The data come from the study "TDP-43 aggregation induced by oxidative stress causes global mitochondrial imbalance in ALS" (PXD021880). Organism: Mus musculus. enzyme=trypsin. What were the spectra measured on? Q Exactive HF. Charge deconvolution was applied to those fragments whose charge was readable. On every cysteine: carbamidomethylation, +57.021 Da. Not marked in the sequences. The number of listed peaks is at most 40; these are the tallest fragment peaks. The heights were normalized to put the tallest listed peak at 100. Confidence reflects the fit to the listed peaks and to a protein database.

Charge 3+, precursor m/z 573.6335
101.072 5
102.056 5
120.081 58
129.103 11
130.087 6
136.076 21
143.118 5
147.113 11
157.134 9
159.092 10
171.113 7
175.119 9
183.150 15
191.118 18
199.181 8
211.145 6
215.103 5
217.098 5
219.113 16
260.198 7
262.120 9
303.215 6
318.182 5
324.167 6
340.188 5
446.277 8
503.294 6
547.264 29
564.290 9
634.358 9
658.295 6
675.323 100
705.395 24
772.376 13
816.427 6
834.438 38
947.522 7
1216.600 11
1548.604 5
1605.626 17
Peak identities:
147.113: y1
260.198: y2
446.277: y3
634.358: y5
705.395: y6
834.438: y7
947.522: y8
547.264: b4
675.323: b5
772.376: b6
129.103: y1-H2O
130.087: y1-NH3
816.427: y7-H2O
658.295: b5-NH3
101.072: a1
183.150: int. PL-CO
211.145: int. PL
340.188: int. PLE
102.056: imm E
120.081: imm F
159.092: imm W
ID: QRFDQPLEASTWLK, probability 99%
Formula: C78H119N21O23
Calculated mass: 1717.8788 Da
Mass error: -0.1 ppm
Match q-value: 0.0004
Measured neutral mass: 1717.879 Da
Residues whose order the peaks leave open: Q1-D4, S10-T11